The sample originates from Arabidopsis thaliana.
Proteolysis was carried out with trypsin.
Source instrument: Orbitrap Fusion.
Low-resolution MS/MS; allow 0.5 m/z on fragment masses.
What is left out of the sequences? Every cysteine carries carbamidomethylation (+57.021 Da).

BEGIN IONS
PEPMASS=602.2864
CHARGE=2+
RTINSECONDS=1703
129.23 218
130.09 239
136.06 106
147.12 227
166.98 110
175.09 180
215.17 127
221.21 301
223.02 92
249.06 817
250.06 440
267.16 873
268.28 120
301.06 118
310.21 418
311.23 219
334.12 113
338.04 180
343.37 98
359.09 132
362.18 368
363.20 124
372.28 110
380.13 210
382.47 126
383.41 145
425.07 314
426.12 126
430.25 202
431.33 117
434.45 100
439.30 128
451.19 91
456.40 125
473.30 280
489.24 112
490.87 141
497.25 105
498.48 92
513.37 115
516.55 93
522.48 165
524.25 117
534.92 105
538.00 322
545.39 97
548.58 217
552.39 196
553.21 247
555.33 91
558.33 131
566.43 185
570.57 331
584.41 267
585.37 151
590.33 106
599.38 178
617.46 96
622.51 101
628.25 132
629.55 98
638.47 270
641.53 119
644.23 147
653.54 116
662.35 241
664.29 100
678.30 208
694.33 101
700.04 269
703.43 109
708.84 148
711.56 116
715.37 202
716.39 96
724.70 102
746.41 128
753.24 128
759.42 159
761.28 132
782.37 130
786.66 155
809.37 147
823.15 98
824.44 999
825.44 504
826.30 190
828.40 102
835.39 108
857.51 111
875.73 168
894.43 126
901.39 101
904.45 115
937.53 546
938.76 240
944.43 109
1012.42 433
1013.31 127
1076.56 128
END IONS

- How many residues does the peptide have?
  Length: 10 residues.

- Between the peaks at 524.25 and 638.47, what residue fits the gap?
  The gap is 114.22, which matches asparagine (N), residue mass 114.04.

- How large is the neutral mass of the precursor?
  From (m/z − 1.00728) × 2 we get 1202.558 Da.

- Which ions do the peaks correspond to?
  - 130.09: y1-NH3
- 136.06: imm. Y
- 147.12: y1
- 249.06: b2-H2O
- 267.16: b2
- 310.21: y2
- 362.18: b3-H2O
- 363.20: b3-H2O iso1
- 425.07: y3
- 426.12: y3 iso1
- 451.19: b4
- 524.25: y4
- 538.00: y9 2+
- 638.47: y5
- 662.35: b6-H2O
- 824.44: y7
- 825.44: y7 iso1
- 894.43: b8
- 937.53: y8

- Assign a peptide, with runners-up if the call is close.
  EHIADNVDYK [firm, 99%]

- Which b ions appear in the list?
  b2, b4 and b8.